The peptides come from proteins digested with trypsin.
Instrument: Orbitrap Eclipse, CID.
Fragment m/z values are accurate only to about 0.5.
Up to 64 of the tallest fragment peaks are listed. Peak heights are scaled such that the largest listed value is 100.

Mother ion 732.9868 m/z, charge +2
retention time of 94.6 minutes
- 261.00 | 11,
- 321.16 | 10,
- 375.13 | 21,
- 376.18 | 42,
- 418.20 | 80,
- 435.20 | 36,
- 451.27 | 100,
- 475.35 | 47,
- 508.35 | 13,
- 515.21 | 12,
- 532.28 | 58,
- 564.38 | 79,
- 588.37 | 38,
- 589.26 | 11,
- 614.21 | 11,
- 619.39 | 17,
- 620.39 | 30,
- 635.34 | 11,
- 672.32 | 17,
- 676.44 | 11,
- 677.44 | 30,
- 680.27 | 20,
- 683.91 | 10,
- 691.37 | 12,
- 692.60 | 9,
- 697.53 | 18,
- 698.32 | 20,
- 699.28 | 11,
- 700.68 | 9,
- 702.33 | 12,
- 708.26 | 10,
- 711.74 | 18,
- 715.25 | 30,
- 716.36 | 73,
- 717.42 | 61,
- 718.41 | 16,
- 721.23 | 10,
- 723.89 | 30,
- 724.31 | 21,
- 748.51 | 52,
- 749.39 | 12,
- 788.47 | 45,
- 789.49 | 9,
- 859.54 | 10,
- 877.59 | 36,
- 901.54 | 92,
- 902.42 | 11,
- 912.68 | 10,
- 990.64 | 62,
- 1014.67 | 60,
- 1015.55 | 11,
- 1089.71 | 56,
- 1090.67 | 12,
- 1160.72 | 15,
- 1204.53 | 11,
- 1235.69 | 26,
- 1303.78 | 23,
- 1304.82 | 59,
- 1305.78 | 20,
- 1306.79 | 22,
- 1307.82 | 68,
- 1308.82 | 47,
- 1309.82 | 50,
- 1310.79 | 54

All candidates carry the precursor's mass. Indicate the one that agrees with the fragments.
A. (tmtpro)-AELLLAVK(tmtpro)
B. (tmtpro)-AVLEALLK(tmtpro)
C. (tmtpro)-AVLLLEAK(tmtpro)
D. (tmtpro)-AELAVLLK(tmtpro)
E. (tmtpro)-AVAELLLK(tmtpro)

B fits best.

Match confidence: 0.99
Fragment ions: 376.18 = b1, 451.27 = y1, 475.35 = b2, 564.38 = y2, 588.37 = b3, 589.26 = b3 iso1, 677.44 = y3, 723.89 = precursor-H2O^2, 748.51 = y4, 749.39 = y4 iso1, 788.47 = b5, 789.49 = b5 iso1, 859.54 = y5-H2O, 877.59 = y5, 901.54 = b6, 902.42 = b6 iso1, 990.64 = y6, 1014.67 = b7, 1015.55 = b7 iso1, 1089.71 = y7, 1090.67 = y7 iso1